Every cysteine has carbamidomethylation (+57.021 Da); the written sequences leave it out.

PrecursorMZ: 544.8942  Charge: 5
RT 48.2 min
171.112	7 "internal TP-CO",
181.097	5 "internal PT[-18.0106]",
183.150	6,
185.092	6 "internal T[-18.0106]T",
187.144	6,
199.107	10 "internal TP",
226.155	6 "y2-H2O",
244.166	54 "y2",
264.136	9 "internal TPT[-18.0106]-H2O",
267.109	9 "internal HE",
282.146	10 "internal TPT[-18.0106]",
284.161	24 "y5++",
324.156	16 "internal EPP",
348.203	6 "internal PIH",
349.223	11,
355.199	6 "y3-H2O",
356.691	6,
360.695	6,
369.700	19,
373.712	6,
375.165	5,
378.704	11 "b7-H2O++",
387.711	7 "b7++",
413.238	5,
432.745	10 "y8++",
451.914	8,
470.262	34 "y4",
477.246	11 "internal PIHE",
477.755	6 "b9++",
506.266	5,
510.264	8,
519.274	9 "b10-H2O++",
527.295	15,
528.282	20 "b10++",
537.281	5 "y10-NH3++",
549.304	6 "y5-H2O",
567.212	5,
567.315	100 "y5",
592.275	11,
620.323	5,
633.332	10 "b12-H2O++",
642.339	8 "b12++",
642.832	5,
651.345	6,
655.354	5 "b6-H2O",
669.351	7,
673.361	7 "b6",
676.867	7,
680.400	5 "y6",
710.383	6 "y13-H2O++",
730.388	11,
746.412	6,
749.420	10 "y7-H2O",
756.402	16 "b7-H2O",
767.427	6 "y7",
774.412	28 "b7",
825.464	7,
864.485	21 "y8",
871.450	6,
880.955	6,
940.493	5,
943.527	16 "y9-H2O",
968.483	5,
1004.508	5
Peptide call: RKADTTTPT[-18.0106]TIDPIHEPPSLPPEPK 0.50; RKADTTTPTTID[-18.0106]PIHEPPSLPPEPK 0.15; RKADTTTPTT[-18.0106]IDPIHEPPSLPPEPK 0.10; RKADTTTPTTIDPIHE[-18.0106]PPSLPPEPK 0.05
Same sequence; the site is what is uncertain.

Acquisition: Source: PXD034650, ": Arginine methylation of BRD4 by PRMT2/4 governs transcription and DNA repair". Sampled organism(s): Homo sapiens. Recorded for this sample: strain: HEK293T; material: Myc-BRD4 immunoprecipitate gel band; genotype: overexpression of Myc-BRD4. Digestion of the proteins employed trypsin. Acquired on Orbitrap Fusion Lumos with HCD.